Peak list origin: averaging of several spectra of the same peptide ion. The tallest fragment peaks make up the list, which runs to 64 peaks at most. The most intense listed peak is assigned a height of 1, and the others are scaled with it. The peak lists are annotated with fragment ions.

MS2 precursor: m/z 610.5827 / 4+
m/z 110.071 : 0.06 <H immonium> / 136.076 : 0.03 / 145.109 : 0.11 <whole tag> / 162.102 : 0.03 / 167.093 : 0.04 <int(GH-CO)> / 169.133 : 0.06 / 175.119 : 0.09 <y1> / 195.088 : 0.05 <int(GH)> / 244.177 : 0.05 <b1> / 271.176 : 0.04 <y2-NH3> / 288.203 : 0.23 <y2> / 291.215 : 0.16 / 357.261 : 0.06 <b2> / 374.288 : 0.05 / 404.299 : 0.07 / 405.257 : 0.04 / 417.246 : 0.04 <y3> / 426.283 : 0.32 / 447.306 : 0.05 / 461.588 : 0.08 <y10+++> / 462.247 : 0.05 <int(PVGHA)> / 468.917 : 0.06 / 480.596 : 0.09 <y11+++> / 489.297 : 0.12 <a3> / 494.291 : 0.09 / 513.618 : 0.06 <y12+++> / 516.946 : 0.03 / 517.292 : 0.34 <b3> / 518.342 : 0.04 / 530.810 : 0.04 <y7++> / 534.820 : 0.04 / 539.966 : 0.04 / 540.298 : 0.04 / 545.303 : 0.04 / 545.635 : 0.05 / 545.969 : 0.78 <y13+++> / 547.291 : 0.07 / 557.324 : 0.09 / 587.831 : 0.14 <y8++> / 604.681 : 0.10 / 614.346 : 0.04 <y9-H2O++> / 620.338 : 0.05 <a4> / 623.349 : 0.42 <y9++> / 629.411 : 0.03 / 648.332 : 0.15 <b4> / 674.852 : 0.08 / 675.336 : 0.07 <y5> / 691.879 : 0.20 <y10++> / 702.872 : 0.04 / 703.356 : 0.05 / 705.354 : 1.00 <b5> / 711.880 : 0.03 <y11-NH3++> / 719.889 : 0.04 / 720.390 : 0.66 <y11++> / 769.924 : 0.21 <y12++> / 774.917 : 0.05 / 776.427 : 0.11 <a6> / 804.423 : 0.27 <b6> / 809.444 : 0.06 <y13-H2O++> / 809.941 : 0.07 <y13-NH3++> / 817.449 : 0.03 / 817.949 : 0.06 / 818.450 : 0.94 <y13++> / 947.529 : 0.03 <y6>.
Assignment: (itraq4)-VLC(cam)MGVPVGHANLK(itraq4)EEELR
Match probability: 99%
Modifications: an iTRAQ 4-plex tag on the N-terminus, carbamidomethylation on C3 and an iTRAQ 4-plex tag on K14
Elemental formula: C100[13C]6H179N29[15N]2O30S2
Monoisotopic mass: 2438.3018 Da

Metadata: Origin (species): Plasmodium falciparum. The technique used to fragment the peptides was HCD.